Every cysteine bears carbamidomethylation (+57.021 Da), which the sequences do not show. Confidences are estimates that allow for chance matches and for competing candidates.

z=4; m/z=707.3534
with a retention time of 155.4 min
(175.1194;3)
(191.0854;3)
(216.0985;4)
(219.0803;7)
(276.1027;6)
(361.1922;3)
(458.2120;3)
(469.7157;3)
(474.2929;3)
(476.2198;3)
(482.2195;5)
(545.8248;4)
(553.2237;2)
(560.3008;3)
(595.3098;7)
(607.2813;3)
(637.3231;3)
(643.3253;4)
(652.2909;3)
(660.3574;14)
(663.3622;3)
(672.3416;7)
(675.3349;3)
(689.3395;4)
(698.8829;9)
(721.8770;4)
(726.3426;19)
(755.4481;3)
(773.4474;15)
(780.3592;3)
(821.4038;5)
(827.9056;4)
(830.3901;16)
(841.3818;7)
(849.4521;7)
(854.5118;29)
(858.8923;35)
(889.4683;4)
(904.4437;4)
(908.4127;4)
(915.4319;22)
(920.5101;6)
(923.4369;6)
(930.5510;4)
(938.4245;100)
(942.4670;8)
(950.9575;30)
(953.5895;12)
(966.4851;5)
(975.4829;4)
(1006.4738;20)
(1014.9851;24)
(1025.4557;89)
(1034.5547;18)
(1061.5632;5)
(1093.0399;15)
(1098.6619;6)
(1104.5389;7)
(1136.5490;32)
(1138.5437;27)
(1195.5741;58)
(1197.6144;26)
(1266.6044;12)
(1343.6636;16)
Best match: APVSSLSGVQALGPHDFTLCAEREER 0.90
Modified residues: only the fixed ones | Share of listed intensity explained: 27% | Cleavages seen: 9 of 25 | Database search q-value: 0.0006 | Residues the ladder does not order: A1-L6, G8-V9, P14-R23
Fragment annotation:
(175.1194;3) <y1>
(191.0854;3) <?>
(216.0985;4) <?>
(219.0803;7) <?>
(276.1027;6) <?>
(361.1922;3) <?>
(458.2120;3) <?>
(469.7157;3) <?>
(474.2929;3) <?>
(476.2198;3) <?>
(482.2195;5) <?>
(545.8248;4) <?>
(553.2237;2) <?>
(560.3008;3) <?>
(595.3098;7) <?>
(607.2813;3) <?>
(637.3231;3) <?>
(643.3253;4) <?>
(652.2909;3) <?>
(660.3574;14) <?>
(663.3622;3) <?>
(672.3416;7) <?>
(675.3349;3) <?>
(689.3395;4) <?>
(698.8829;9) <?>
(721.8770;4) <?>
(726.3426;19) <?>
(755.4481;3) <?>
(773.4474;15) <?>
(780.3592;3) <?>
(821.4038;5) <?>
(827.9056;4) <?>
(830.3901;16) <y13 2+>
(841.3818;7) <?>
(849.4521;7) <?>
(854.5118;29) <?>
(858.8923;35) <y14 2+>
(889.4683;4) <?>
(904.4437;4) <?>
(908.4127;4) <?>
(915.4319;22) <y15 2+>
(920.5101;6) <?>
(923.4369;6) <?>
(930.5510;4) <?>
(938.4245;100) <?>
(942.4670;8) <?>
(950.9575;30) <y16 2+>
(953.5895;12) <?>
(966.4851;5) <?>
(975.4829;4) <?>
(1006.4738;20) <y17-NH3 2+>
(1014.9851;24) <y17 2+>
(1025.4557;89) <?>
(1034.5547;18) <?>
(1061.5632;5) <?>
(1093.0399;15) <y19 2+>
(1098.6619;6) <?>
(1104.5389;7) <?>
(1136.5490;32) <y20 2+>
(1138.5437;27) <?>
(1195.5741;58) <?>
(1197.6144;26) <b23 2+>
(1266.6044;12) <?>
(1343.6636;16) <?>
Likely also present: M[Oxidation]AGLSPDMIFCR, 2+, precursor 707.32. Ions: b2 219.0803, b3 276.1027, b5 476.2198, y3 482.2195, y4 595.3098, y5 726.3426, y7 938.4245, y8 1025.4557, y9 1138.5437, y10 1195.5741, y11 1266.6044

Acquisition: The study covers Homo sapiens and Toxoplasma gondii RH. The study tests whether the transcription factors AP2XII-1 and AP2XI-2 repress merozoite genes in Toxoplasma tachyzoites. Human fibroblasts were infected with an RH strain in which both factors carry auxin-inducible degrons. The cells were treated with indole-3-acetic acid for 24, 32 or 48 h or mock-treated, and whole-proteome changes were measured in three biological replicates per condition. The protease used was trypsin. Instrument of acquisition: Q Exactive HF.